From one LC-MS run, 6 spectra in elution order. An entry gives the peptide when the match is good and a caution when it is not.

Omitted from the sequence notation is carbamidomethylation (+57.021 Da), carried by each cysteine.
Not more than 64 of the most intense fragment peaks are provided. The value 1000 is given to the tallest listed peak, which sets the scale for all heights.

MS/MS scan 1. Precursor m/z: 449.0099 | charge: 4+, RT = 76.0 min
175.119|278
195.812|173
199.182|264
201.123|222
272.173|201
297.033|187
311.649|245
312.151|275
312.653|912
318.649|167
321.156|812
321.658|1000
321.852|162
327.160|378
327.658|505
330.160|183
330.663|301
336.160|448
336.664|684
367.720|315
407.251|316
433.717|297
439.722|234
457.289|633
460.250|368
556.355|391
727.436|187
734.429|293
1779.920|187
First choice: RLHLVDLN(deam)GAFVGKPR
Probability correct: 85%
Runners-up: -
PTMs: deamidation on N8
Formula: C81H133N25O21
Matched intensity: 23%
Order taken from the database: R1-H3, L4-D6, L7-F11, G13-K14
Explained peaks:
175.119 y1
272.173 y2
367.720 b6++
407.251 b3
457.289 y4
556.355 y5
734.429 b6

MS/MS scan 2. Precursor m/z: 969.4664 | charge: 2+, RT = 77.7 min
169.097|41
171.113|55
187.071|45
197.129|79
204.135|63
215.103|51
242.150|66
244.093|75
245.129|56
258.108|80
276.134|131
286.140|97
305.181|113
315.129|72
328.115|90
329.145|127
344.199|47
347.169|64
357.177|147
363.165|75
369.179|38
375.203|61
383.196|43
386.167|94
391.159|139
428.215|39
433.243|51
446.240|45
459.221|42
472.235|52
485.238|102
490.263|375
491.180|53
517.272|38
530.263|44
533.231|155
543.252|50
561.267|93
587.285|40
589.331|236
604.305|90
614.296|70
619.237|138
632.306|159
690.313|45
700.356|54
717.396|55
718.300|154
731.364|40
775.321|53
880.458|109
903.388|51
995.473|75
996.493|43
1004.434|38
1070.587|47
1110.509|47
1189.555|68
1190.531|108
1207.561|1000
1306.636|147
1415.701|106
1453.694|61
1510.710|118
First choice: AAVDAGFVPN(deam)DYQVGQTGK
Probability correct: 98%
Runners-up: -
PTMs: deamidation on N10
Formula: C85H128N22O30
Matched intensity: 71%
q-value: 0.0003
Order taken from the database: A1-V3, G18-K19
Explained peaks:
171.113 int(AV)
187.071 int(DA)
197.129 int(VP)
204.135 y2
215.103 int(VD)
242.150 b3
244.093 int(DAG)
276.134 int(AGF)
286.140 int(AVD)
305.181 y3
328.115 int(PN(deam)D)
344.199 int(FVP)
357.177 b4
375.203 int(AGFV)
391.159 int(DAGF)
428.215 b5
433.243 y4
459.221 int(FVPN(deam))
485.238 b6
490.263 y5
491.180 int(PN(deam)DY)
589.331 y6
614.296 b7-H2O
619.237 int(PN(deam)DYQ)
632.306 b7
700.356 y7-NH3
717.396 y7
731.364 b8
880.458 y8
995.473 y9
1110.509 y10
1189.555 y11-H2O
1190.531 y11-NH3
1207.561 y11
1306.636 y12
1453.694 y13
1510.710 y14

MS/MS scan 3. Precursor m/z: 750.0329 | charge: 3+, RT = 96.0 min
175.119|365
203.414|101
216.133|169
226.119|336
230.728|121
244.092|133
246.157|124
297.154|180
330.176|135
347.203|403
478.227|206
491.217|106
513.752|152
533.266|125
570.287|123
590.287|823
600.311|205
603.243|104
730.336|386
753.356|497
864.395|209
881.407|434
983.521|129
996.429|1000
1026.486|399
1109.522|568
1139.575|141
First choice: SKNN(deam)GIDPQALIDQYGADTAR
Probability correct: 85%
Runners-up: SKN(deam)NGIDPQALIDQYGADTAR - 10%
The peaks do not settle the modification site.
PTMs: deamidation on N4
Formula: C94H150N28O36
Matched intensity: 90%
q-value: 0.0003
Order taken from the database: S1-K2, N4-D7, P8-Q9, A17-D18
Explained peaks (top candidate):
175.119 y1
216.133 b2
226.119 int(PQ)
244.092 int(DQ)
246.157 y2
297.154 int(PQA)
330.176 b3
347.203 y3
478.227 b9++
513.752 b10++
533.266 y5
570.287 b11++
590.287 y6
730.336 b7
753.356 y7
864.395 y8-NH3
881.407 y8
996.429 y9
1026.486 b10
1109.522 y10
1139.575 b11

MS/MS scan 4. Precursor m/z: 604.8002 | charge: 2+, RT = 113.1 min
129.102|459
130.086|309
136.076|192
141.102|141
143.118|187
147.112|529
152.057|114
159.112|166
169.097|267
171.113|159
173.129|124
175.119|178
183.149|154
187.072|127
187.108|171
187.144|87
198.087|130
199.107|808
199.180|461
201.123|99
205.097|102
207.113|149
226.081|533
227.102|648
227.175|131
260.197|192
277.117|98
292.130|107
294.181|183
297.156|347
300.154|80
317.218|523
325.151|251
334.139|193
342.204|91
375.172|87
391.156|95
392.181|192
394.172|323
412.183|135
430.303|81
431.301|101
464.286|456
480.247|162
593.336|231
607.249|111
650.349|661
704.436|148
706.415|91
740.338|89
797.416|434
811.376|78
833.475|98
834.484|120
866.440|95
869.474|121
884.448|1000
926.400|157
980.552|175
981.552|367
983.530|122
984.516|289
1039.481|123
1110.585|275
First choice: GN(-nh3)AVSFGEFGLK
Probability correct: 70%
Runners-up: -
Explained peaks:
129.102 y1-H2O
130.086 y1-NH3
147.112 y1
198.087 a3
226.081 b3
260.197 y2
292.130 int(SFG)
297.156 a4
317.218 y3
325.151 b4
334.139 int(FGE)
394.172 b5-H2O
412.183 b5
464.286 y4
593.336 y5
650.349 y6
797.416 y7
866.440 y8-H2O
884.448 y8
983.530 y9

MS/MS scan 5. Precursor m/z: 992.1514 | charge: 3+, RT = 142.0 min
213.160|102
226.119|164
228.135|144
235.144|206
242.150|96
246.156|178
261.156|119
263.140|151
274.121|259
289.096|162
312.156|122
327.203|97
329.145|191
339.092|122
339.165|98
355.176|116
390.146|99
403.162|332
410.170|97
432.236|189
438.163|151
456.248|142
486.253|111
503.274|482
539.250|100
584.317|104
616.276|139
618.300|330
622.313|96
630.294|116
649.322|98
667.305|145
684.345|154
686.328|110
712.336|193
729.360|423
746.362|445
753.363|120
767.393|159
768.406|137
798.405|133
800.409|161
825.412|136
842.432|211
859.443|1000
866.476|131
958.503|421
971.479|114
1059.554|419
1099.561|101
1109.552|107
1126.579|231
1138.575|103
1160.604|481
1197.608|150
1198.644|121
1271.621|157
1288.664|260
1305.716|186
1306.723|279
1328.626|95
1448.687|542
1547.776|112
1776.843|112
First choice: LCELNVIEQVN(deam)NVCQTTVLQDAWAR
Probability correct: 45%
Runners-up: LCELNVIEQVNN(deam)VCQTTVLQDAWAR - 40%
Explained peaks (top candidate):
213.160 int(VI)
228.135 int(LN)
242.150 int(LQ)
246.156 y2
274.121 b2
289.096 int(CQ)
327.203 int(LNV)
329.145 int(VN(deam)N)
390.146 int(CQT)
403.162 b3
432.236 y3
456.248 int(ELNV)
486.253 y4-NH3
503.274 y4
618.300 y5
630.294 b5
712.336 b6-NH3
729.360 b6
746.362 y6
825.412 b7-NH3
842.432 b7
859.443 y7
958.503 y8
971.479 b8
1059.554 y9
1099.561 b9
1160.604 y10
1271.621 y11-NH3
1288.664 y11
1448.687 y12
1547.776 y13
1776.843 y15

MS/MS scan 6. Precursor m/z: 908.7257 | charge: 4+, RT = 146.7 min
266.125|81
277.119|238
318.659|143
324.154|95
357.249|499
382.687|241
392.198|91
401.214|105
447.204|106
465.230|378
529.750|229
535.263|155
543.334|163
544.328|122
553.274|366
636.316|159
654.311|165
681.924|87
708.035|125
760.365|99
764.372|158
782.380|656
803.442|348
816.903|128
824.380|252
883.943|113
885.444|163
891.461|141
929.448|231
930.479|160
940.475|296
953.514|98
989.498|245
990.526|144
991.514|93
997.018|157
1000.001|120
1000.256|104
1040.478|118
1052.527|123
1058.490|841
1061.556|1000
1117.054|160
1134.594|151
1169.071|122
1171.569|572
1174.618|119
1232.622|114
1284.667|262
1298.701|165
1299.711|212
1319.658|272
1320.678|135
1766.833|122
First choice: HGATSVTQFELLPQPPEEENKPLVWPYWPIK via the M+1 peak
Probability correct: 90%
Runners-up: -
PTMs: none
Formula: C172H252N40O47
Matched intensity: 65%
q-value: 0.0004
Order taken from the database: H1-A3, T4-V6, P13-Q14, P15-W25, P26-Y27, P29-K31
Explained peaks:
266.125 b3
277.119 int(FE)
318.659 b7-H2O++
324.154 int(PPE)
357.249 y3
382.687 b8-H2O++
447.204 int(WPY)
465.230 b9++
529.750 b10++
535.263 b6-H2O
543.334 y4
553.274 b6
636.316 b7-H2O
654.311 b7
708.035 y17+++
764.372 b8-H2O
782.380 b8
803.442 y6
891.461 y14-NH3++
929.448 b9
1040.478 b10-H2O
1058.490 b10
1061.556 y17++
1117.054 y18-NH3++
1171.569 b11
1284.667 b12

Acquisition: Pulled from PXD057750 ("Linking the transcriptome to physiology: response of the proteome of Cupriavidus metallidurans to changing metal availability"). Organism(s): Cupriavidus metallidurans CH34. Recorded for this sample: medium: Tris-buffered mineral salt medium with sodium gluconate. The peptides result from digestion with trypsin. The fragmentation method was HCD, and the measurements were made on Orbitrap Exploris 480.